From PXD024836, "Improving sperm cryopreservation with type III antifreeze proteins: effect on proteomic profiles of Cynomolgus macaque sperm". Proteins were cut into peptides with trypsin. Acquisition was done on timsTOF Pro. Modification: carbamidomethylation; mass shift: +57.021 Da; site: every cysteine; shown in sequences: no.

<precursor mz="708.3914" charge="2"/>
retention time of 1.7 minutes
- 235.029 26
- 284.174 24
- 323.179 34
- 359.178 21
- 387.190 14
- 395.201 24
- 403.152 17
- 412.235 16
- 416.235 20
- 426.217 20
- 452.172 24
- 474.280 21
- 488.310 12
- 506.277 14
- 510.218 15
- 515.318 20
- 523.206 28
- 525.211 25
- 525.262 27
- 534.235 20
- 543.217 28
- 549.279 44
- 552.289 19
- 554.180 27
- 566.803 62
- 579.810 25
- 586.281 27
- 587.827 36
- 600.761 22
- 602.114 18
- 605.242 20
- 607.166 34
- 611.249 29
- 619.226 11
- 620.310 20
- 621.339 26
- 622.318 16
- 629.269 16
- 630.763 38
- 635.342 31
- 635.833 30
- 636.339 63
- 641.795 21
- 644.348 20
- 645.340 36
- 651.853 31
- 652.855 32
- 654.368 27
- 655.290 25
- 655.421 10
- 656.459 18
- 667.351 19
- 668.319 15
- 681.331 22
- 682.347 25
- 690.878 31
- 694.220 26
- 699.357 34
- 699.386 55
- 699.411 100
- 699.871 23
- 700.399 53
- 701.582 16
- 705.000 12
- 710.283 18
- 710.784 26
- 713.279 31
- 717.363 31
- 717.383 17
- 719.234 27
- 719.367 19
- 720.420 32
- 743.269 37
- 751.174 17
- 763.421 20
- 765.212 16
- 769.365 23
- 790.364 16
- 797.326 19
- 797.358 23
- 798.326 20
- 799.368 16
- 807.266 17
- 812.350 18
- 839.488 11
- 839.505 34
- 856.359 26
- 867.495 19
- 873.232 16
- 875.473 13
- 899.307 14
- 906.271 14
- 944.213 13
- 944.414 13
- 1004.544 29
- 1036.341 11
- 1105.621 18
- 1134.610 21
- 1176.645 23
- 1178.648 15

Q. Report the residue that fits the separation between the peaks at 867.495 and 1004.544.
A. Peak-to-peak difference 137.049; matches histidine (H), residue mass 137.059.

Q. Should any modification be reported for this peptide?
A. The answer is no.

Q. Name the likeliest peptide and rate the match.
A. LQTSLRPAHQHK
Estimated probability: 99%

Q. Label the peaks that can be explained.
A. 284.174 -> y2 | 412.235 -> y3 | 549.279 -> y4 | 717.383 -> y6 | 587.827 -> y10^2 | 651.853 -> y11^2 | 699.411 -> b6 | 867.495 -> b8 | 1004.544 -> b9 | 635.342 -> b11^2 | 395.201 -> y3-NH3 | 839.505 -> a8 | 699.386 -> parent-H2O^2 | 699.871 -> parent-NH3^2

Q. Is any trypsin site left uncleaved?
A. The peptide contains none.

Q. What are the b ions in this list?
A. b6, b8, b9 and b11.

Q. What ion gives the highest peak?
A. The m/z 699.411 peak is b6, meaning the first 6 residues (LQTSLR), charge 1+.